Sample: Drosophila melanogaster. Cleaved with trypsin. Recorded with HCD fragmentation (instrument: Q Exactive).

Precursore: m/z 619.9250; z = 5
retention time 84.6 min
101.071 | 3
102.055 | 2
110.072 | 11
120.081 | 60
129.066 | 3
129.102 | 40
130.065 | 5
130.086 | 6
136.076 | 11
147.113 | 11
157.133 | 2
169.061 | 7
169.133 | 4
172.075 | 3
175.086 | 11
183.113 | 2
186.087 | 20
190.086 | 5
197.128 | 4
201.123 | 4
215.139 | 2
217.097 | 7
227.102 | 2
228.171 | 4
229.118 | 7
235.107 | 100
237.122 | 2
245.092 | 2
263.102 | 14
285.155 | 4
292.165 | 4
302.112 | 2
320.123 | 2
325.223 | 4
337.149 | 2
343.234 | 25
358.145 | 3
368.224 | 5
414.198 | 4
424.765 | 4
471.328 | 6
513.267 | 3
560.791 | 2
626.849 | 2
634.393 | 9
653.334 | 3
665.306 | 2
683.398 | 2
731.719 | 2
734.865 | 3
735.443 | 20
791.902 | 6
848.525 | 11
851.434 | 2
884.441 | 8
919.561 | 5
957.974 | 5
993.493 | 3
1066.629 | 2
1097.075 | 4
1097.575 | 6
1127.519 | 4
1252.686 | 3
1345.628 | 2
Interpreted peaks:
101.071: immonium Q
102.055: immonium E
110.072: immonium H
120.081: immonium F
129.102: y1-H2O
130.086: y1-NH3
136.076: immonium Y
147.113: y1
169.133: PV-CO internal
186.087: GQ internal
197.128: PV internal
201.123: VE-CO internal
215.139: LT internal
227.102: PE internal
228.171: y2-H2O
229.118: VE internal
235.107: a2
245.092: b2-H2O
263.102: b2
285.155: GQV internal
292.165: YK internal
302.112: b3-H2O
320.123: b3
325.223: y3-H2O
343.234: y3
358.145: PEM internal
368.224: y6++
414.198: GQVE internal
424.765: y7++
471.328: y4
626.849: y11++
634.393: y5
665.306: PEMIGH internal
683.398: y12++
731.719: y19+++
735.443: y6
848.525: y7
919.561: y8
1066.629: y9
1097.075: y19++
1097.575: y19++ isotope
1252.686: y11
Possible identities:
#1 DFGQVEVKPEMIGHYLGEFALTYKPVK (high)
PTMs: none; Calculated monoisotopic mass: 3094.5838 Da; Mass error: +1.6 ppm; Intensity explained: 83%; Species: Drosophila melanogaster